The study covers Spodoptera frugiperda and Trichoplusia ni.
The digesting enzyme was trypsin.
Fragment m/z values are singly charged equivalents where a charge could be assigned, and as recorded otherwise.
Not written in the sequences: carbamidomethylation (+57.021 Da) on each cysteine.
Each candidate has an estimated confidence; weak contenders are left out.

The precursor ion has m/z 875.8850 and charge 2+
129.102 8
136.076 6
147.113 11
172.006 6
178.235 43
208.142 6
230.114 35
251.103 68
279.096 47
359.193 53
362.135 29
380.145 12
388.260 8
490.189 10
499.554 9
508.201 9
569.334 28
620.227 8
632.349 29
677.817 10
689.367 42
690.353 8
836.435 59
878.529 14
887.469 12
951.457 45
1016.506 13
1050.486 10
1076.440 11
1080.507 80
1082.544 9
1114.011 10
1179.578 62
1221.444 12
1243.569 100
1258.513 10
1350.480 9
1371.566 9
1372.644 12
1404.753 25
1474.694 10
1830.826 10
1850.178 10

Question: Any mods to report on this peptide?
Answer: Yes, it bears oxidation on M11.

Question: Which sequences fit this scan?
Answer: DYTQYEDFGPM[Oxidation]LQK (high, 99%)

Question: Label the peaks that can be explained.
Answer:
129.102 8 y1-18
136.076 6 imm Y
147.113 11 y1
172.006 6 ?
178.235 43 ?
208.142 6 ?
230.114 35 TQ internal
251.103 68 a2
279.096 47 b2
359.193 53 ?
362.135 29 b3-18
380.145 12 b3
388.260 8 y3
490.189 10 b4-18
499.554 9 ?
508.201 9 b4
569.334 28 ?
620.227 8 ?
632.349 29 y5
677.817 10 ?
689.367 42 y6
690.353 8 ?
836.435 59 y7
878.529 14 ?
887.469 12 y8-64
951.457 45 y8
1016.506 13 y9-64
1050.486 10 ?
1076.440 11 ?
1080.507 80 y9
1082.544 9 ?
1114.011 10 ?
1179.578 62 ?
1221.444 12 ?
1243.569 100 y10
1258.513 10 ?
1350.480 9 ?
1371.566 9 ?
1372.644 12 ?
1404.753 25 ?
1474.694 10 ?
1830.826 10 ?
1850.178 10 ?

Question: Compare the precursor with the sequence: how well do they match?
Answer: theoretical_mz=875.8851; error=-0.1 ppm.

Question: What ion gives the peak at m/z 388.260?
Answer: m/z 388.260, ion y3, the last 3 residues (LQK), charge 1+.